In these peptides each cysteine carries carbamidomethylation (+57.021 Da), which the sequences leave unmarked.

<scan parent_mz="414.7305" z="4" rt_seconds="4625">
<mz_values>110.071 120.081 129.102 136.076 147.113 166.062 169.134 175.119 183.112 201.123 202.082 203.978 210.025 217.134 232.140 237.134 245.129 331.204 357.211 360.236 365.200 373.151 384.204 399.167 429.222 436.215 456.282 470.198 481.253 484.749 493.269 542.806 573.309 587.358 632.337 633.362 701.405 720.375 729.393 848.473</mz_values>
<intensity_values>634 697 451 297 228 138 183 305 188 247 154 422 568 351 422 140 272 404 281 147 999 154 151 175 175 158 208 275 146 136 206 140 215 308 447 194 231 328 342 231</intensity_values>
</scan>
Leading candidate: EVVPFVHFNGAVGRK
ID confidence: 0.99
Mods: none
Precursor error: -0.9 ppm
Share of listed intensity explained: 32%
Interpreted peaks: 120.081 = imm. F, 110.071 = imm. H, 129.102 = y1-18, 587.358 = y6, 201.123 = a2, 701.405 = y7, 848.473 = y8, 147.113 = y1, 493.269 = y9(2+), 384.204 = int. FVH, 360.236 = y3, 481.253 = int. PFVH, 542.806 = y10(2+)

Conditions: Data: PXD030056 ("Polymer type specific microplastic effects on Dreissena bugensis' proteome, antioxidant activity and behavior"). Biological source: Dreissena rostriformis bugensis. Cleavage enzyme: trypsin. Source instrument: Q Exactive HF-X.